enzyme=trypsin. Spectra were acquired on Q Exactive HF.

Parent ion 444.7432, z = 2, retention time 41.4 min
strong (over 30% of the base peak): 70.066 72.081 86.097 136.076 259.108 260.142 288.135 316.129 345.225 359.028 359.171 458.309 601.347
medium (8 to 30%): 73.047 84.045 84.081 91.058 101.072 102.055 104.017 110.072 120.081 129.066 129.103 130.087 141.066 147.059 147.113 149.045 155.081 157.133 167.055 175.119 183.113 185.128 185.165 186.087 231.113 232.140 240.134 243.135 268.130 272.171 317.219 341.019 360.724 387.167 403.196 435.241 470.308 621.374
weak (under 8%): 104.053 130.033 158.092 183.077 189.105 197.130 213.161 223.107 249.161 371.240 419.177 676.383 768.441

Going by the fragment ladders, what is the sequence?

With a charge of 2+, the precursor at m/z 444.7432 amounts to 887.472 Da as a neutral molecule.

y fragments, read from the C-terminus, starting with one water and one proton (19.018):
y1 175.119: +156.101 = R
y2 272.171: +97.052 = P
y3 371.240: +99.069 = V
y4 470.308: +99.068 = V
y5 601.347: +131.039 = M
Spacing between the final y ion and MH+: 287.13 = perhaps C(+71.04) + L/I, or M + R, or T + W (order unknown)

Start at 1.007 (a proton) and follow the b series from the N-terminus:
b2 288.135: +287.128 = perhaps C(+71.04) + L/I, or M + R, or T + W (order unknown)
b3 419.177: +131.042 = M

These singly charged ions give only part of the sequence: [287.128 Da]MVVPR.

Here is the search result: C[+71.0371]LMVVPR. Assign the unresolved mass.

287.128: C[+71.0371]L, 287.130 by calculation
Calculated mass 887.472 Da; observed 887.472 Da.

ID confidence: highly likely, 95%
Fragment matches: 175.119 is y1 | 272.171 is y2 | 371.240 is y3 | 470.308 is y4 | 601.347 is y5 | 288.135 is b2 | 419.177 is b3 | 158.092 is y1-17 | 147.059 is a1 | 260.142 is a2 | 70.066 is immonium P | 72.081 is immonium V | 86.097 is immonium L/I | 104.053 is immonium M